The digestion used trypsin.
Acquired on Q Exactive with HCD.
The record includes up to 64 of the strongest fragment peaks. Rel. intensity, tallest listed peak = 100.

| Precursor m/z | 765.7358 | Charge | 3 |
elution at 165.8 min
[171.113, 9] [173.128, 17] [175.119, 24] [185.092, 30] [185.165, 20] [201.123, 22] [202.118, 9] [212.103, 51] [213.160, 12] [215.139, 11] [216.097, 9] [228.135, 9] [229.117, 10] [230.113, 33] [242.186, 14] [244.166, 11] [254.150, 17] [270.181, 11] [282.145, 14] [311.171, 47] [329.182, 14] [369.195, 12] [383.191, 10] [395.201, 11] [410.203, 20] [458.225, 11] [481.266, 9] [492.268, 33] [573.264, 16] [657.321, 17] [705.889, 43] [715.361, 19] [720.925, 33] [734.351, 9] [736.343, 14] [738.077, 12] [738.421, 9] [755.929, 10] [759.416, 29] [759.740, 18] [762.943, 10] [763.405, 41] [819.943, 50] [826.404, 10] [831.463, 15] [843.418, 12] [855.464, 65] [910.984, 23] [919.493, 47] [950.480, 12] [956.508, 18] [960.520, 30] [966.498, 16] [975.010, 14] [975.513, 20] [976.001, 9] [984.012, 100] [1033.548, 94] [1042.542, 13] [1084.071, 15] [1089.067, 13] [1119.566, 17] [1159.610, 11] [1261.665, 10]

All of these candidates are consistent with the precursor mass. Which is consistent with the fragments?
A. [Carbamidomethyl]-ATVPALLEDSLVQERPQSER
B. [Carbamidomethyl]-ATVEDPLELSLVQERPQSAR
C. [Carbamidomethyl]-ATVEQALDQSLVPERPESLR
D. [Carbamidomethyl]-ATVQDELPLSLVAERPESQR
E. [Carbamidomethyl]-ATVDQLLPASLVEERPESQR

Answer: C, [Carbamidomethyl]-ATVEQALDQSLVPERPESLR. Matched b and y ions: 7 for A, 8 for B, 14 for C, 6 for D and 6 for E.

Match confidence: 85%
Peak assignments: 173.13 int TV-28, 175.12 y1, 185.17 int LV-28, 201.12 int TV, 202.12 a2, 212.10 b2-18, 213.16 int LV, 216.10 int QS, 229.12 int VE, 230.11 b2, 311.17 b3-18, 329.18 b3, 458.23 b4, 492.27 y8^2, 657.32 b6, 705.89 y12^2, 759.74 p-18^3, 763.41 y13^2, 819.94 y14^2, 855.46 y15^2, 910.98 y16-17^2, 919.49 y16^2, 966.50 y8-17, 975.01 y17-18^2, 975.51 y17-18^2+i, 984.01 y17^2, 1033.55 y18^2, 1084.07 y19^2